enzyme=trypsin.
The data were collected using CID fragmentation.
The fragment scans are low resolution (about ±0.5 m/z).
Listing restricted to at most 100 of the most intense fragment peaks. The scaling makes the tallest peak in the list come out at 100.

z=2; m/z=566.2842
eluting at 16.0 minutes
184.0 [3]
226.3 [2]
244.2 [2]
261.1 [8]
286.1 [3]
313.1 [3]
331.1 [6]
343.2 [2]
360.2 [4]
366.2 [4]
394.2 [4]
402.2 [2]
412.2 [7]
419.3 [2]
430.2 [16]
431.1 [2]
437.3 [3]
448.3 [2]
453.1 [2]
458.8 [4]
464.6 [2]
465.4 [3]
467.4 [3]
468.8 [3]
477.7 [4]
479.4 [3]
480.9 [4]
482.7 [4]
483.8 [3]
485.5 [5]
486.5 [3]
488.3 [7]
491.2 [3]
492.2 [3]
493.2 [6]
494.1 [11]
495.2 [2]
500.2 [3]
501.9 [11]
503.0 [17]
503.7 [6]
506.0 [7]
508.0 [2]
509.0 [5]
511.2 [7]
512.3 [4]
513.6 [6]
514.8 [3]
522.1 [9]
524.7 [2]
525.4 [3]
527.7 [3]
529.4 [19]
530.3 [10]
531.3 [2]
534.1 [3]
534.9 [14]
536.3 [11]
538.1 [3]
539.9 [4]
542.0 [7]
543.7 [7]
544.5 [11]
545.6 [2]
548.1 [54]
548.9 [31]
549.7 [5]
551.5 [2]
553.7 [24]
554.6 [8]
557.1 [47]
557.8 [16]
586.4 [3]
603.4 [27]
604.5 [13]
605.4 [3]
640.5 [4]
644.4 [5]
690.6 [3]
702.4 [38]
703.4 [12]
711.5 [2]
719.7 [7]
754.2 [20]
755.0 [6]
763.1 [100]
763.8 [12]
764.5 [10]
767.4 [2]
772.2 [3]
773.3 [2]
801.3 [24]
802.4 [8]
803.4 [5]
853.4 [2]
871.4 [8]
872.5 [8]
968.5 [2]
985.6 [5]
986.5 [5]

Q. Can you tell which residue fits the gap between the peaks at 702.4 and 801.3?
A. The distance between the peaks is 98.9, which fits the residue mass of valine (V), 99.1.

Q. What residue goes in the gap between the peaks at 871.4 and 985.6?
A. The gap is 114.2, which matches asparagine (N), residue mass 114.0.

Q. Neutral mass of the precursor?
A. 1130.554 Da [(m/z − 1.00728) × 2].

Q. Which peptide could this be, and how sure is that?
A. GSGEVVDQVNK
Probability: 99%
Other possibilities: -

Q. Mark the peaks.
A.
b3-H2O 184.0
y2-NH3 244.2
y2 261.1
b4-H2O 313.1
b4 331.1
y3 360.2
b5-H2O 412.2
b5 430.2
b5 M+1 431.1
y4 488.3
b6-H2O 511.2
b6 529.4
prec-H2O^2+ 557.1
y5 603.4
y5 M+1 604.5
b7 644.4
y6 702.4
y6 M+1 703.4
y7 801.3
y7 M+1 802.4
b9-H2O 853.4
b9 871.4
b10-NH3 968.5
b10 985.6

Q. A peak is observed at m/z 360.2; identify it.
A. Peak m/z 360.2 -> y3: the last 3 residues (VNK), charge 1+.

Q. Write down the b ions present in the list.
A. b4, b5, b6, b7, b9 and b10.